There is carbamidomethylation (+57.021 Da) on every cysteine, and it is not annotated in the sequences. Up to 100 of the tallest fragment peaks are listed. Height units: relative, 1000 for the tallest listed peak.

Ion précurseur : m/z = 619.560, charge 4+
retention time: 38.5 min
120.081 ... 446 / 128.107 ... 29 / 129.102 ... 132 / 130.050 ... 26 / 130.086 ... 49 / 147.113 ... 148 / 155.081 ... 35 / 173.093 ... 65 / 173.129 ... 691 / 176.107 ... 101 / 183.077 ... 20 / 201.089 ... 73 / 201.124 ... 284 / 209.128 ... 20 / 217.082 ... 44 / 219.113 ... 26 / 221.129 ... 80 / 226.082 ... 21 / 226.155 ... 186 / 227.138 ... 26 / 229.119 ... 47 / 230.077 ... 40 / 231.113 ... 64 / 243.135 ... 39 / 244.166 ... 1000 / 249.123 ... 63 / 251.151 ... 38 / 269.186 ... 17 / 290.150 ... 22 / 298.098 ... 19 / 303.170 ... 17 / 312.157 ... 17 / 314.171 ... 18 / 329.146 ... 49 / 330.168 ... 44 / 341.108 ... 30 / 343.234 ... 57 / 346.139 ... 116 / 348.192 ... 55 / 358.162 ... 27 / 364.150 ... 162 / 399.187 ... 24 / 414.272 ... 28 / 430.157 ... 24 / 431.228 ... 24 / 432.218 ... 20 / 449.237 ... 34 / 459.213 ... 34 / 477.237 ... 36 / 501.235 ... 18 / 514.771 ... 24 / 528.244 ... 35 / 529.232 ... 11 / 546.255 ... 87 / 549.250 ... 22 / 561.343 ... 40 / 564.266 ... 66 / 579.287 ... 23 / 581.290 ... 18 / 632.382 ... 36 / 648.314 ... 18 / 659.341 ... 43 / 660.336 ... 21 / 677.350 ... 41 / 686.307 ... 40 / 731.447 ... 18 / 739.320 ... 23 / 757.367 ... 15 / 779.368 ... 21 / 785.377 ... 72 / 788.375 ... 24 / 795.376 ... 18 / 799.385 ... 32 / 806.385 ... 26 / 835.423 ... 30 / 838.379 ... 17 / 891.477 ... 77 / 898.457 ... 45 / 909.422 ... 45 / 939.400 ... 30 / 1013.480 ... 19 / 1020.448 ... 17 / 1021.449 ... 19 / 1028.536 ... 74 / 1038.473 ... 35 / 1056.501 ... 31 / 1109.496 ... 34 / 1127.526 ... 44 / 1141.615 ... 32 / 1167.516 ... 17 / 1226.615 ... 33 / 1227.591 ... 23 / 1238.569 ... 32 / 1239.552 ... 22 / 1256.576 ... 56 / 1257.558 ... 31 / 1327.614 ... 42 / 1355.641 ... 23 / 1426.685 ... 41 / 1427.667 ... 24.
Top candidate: SLFTDLEAENDVLHCVAFAVPK [firm, 99%]
Mods: only the fixed ones
Matched intensity: 77%
Protein match: Alpha-2-macroglobulin (A2M, P01023)
Measured neutral mass: 2474.211 Da
Peaks accounted for:
244.166	y(2)
173.129	a(2)
120.081	imm(F)
201.124	b(2)
226.155	y(2)-18
364.150	int. FTD
147.113	y(1)
129.102	y(1)-18
346.139	int. FTD-18
546.255	b(5)-18
221.129	int. FT-28
891.477	y(8)
1028.536	y(9)
201.089	int. EA
564.266	b(5)
173.093	int. EA-28
231.113	int. FT-18
249.123	int. FT
343.234	y(3)
348.192	b(3)
130.086	y(1)-17
329.146	int. NDV
229.119	int. DL
217.082	int. TD
330.168	int. TDL
659.341	b(6)-18
677.350	b(6)
561.343	y(5)
230.077	int. ND
243.135	int. LE
251.151	int. LH
477.237	int. LFTD
632.382	y(6)
449.237	b(4)
459.213	int. TDLE
1141.615	y(10)
835.423	y(15)^2+
414.272	y(4)
358.162	int. DLE
219.113	int. AF
227.138	y(2)-17
431.228	b(4)-18
430.157	int. AEND
514.771	y(9)^2+
290.150	int. AFA
183.077	int. EA-18
298.098	int. HC
314.171	int. LEA
731.447	y(7)
312.157	int. TDL-18

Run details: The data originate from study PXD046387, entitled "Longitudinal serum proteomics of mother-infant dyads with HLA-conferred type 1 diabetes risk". Biological source: Homo sapiens. Recorded for this sample: material: serum; clinical group: HLA-conferred type 1 diabetes risk. The peptides come from proteins digested with trypsin. MS instrument: Q Exactive HF | fragmentation: HCD.